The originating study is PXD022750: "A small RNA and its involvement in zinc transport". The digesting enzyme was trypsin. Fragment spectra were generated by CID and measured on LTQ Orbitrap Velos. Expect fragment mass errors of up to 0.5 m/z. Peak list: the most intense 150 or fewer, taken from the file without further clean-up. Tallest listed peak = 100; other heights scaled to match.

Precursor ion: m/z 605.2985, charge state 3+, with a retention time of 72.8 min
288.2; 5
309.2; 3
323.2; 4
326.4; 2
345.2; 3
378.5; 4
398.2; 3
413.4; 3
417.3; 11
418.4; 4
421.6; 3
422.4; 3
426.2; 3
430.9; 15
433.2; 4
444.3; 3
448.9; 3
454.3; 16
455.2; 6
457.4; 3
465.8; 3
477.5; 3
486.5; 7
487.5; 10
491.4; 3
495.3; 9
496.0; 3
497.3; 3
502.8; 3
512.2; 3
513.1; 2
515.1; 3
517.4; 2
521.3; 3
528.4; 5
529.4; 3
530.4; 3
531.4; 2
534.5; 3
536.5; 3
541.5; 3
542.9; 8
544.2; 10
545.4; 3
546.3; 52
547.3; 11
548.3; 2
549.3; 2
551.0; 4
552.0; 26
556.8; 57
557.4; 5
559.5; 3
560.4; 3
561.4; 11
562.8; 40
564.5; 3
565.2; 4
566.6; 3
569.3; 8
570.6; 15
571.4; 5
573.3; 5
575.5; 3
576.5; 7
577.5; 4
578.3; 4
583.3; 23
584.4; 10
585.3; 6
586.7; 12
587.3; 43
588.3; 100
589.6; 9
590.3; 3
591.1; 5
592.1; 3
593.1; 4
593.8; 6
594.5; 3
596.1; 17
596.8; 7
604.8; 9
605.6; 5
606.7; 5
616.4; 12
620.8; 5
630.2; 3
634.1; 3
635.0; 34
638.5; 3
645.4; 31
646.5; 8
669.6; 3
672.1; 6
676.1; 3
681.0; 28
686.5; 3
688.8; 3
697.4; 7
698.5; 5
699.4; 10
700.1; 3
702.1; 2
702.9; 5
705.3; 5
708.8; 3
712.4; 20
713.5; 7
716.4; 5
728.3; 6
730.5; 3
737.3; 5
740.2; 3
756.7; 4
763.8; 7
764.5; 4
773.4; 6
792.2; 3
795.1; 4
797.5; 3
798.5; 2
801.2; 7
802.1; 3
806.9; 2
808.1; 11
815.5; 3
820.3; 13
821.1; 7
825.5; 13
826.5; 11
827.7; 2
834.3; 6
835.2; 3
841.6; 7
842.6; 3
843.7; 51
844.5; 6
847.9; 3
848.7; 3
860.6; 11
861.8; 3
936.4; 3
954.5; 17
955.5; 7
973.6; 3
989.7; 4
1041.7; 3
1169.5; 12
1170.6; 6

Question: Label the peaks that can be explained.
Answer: 417.3 [y3 +ELR], 546.3 [y4 +E], 645.4 [y5 +V], 860.6 [y7 +SQ], 430.9 [y7++], 495.3 [y8++ +E], 552.0 [y9++ +L], 616.4 [y10++ +E], 681.0 [y11++ +E], 843.7 [y14++ +PDI], 454.3 [b5], 583.3 [b6 +E], 712.4 [b7 +E], 825.5 [b8 +L], 954.5 [b9 +E], 1169.5 [b11 +SQ], 635.0 [b12++ +V], 699.4 [b13++ +E], 820.3 [b15++ +EL], 418.4 [y3 M+1], 455.2 [b5 M+1], 547.3 [y4 M+1], 584.4 [b6 M+1], 646.5 [y5 M+1], 713.5 [b7 M+1], 861.8 [y7 M+1], 955.5 [b9 M+1], 1170.6 [b11 M+1]

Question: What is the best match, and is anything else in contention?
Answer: GAPDIEELESQVEELR [99%]

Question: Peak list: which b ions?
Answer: b5, b6, b7, b8, b9, b11, b12, b13 and b15.

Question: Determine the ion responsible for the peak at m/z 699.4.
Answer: The signal at m/z 699.4 corresponds to b13++, namely the first 13 residues (GAPDIEELESQVE), charge 2+.